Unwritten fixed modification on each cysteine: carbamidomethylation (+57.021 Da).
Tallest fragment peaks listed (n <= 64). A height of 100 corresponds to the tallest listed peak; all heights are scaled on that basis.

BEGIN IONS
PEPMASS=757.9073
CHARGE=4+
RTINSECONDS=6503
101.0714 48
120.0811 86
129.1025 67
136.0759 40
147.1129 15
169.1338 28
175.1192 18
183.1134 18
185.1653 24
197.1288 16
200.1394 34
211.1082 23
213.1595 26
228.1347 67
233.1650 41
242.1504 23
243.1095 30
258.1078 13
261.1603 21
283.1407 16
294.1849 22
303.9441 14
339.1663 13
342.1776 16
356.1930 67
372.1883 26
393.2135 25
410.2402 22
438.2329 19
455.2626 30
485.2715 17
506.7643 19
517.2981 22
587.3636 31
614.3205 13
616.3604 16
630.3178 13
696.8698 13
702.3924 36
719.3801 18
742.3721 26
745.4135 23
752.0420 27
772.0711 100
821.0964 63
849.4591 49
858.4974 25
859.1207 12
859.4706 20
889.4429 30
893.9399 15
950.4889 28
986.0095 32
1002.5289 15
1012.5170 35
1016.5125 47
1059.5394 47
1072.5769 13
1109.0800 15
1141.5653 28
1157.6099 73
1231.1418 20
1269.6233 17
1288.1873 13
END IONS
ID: LNQVIFPVSYNDKFYKDVLEVGELAK (99%)
Molecular formula: C142H218N32O41
Calculated mass: 3027.5957 Da
Explained intensity: 60%
Cleavages seen: 13 of 25
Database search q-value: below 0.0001
Protein: N-alpha-acetyltransferase 50 (Naa50, Q6PGB6)
Order not fixed by the main ion series: L1-N2, S9-K16, D17-V18, G22-A25
Ion assignments: 101.07 immonium Q, 120.08 immonium F, 129.10 y1-H2O, 136.08 immonium Y, 147.11 y1, 169.13 internal PV-CO, 185.17 internal VI-CO, 197.13 internal PV, 200.14 a2, 211.11 b2-NH3, 213.16 internal VI, 228.13 b2, 233.17 internal IF-CO, 243.11 internal NQ, 261.16 internal IF, 339.17 b3-NH3, 342.18 internal NQV, 356.19 b3, 438.23 b4-NH3, 455.26 b4, 517.30 y5, 616.36 y6, 745.41 y7, 772.07 y20+++, 821.10 y21+++, 858.50 y8, 1059.54 y18++, 1072.58 y10, 1109.08 y19++, 1157.61 y20++, 1231.14 y21++

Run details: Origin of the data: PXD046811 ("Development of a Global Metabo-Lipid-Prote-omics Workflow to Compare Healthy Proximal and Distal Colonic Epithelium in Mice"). The sample is from Mus musculus. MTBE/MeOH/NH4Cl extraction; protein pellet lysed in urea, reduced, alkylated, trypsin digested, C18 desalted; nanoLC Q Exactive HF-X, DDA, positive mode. The sample: genotype: wild type; health: healthy. Digested with trypsin. Instrument: Q Exactive HF-X, HCD.